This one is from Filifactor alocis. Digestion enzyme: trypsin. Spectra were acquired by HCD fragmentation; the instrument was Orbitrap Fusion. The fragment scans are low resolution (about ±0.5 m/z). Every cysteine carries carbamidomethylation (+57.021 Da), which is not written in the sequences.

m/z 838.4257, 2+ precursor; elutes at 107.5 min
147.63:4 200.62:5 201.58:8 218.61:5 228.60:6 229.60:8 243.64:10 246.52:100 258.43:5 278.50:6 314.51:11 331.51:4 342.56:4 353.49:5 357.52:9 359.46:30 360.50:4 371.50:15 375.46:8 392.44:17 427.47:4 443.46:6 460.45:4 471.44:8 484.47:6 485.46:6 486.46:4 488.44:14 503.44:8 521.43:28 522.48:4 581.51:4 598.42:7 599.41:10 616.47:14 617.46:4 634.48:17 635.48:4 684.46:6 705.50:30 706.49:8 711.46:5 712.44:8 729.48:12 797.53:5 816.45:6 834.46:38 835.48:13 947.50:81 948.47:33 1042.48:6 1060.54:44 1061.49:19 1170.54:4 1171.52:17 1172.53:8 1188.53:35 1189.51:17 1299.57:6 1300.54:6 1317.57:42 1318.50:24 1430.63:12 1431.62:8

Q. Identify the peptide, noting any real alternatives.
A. MNIEQILEAIENMK [0.99]

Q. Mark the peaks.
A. y2 +MK 278.50, y3 +N 392.44, y4 +E 521.43, y5 +I 634.48, y6 +A 705.50, y7 +E 834.46, y8 +L 947.50, y9 +I 1060.54, y10 +Q 1188.53, y11 +E 1317.57, y12 +I 1430.63, b2 +MN 246.52, b3 +I 359.46, b4 +E 488.44, b5 +Q 616.47, b6 +I 729.48, y4-18 503.44, y7-18 816.45, b4-17 471.44, b5-18 598.42, b5-17 599.41, b6-18 711.46, b6-17 712.44, a3 331.51, a4 460.45, b3 M+1 360.50, y4 M+1 522.48, y5 M+1 635.48, y6 M+1 706.49, y7 M+1 835.48, y8 M+1 948.47, y9 M+1 1061.49, y10 M+1 1189.51, y11 M+1 1318.50, y12 M+1 1431.62

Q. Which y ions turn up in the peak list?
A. y2, y3, y4, y5, y6, y7, y8, y9, y10, y11 and y12.

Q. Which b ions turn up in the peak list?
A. b2, b3, b4, b5 and b6.

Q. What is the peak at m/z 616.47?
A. At m/z 616.47 the ion is b5, which denotes the first 5 residues (MNIEQ), charge 1+.